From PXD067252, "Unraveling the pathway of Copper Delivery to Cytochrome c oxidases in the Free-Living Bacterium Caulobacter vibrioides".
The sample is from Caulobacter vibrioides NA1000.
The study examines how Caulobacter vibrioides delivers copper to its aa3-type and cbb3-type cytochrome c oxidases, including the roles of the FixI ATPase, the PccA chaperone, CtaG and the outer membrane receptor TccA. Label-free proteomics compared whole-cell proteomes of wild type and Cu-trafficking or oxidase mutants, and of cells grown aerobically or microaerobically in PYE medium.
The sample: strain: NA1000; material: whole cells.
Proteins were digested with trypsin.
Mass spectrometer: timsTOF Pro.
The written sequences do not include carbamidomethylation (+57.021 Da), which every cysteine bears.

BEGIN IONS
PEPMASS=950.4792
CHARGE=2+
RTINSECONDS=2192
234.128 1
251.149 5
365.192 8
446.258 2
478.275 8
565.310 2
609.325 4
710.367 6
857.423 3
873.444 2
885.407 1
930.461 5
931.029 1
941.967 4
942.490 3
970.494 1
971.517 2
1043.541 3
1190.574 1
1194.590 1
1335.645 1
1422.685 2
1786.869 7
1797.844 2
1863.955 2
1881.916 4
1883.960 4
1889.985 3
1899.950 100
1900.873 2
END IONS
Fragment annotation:
446.258  y4
609.325  y5
710.367  y6
873.444  y7
930.461  y8
1043.541  y9
1335.645  y11
1422.685  y12
1786.869  y15
251.149  b2
365.192  b3
478.275  b4
565.310  b5
857.423  b7
970.494  b8
1190.574  b10
885.407  y15-17^2
941.967  prec-17^2
1899.950  prec
Match: IHNLSYELGYTYGELK
Reliability: 99%
Mods: none
Chemical formula: C88H130N20O27
Share of listed intensity explained: 87%
Bonds covered: 11 of 15
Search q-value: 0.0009
Order not fixed by the main ion series: Y6-E7, G13-K16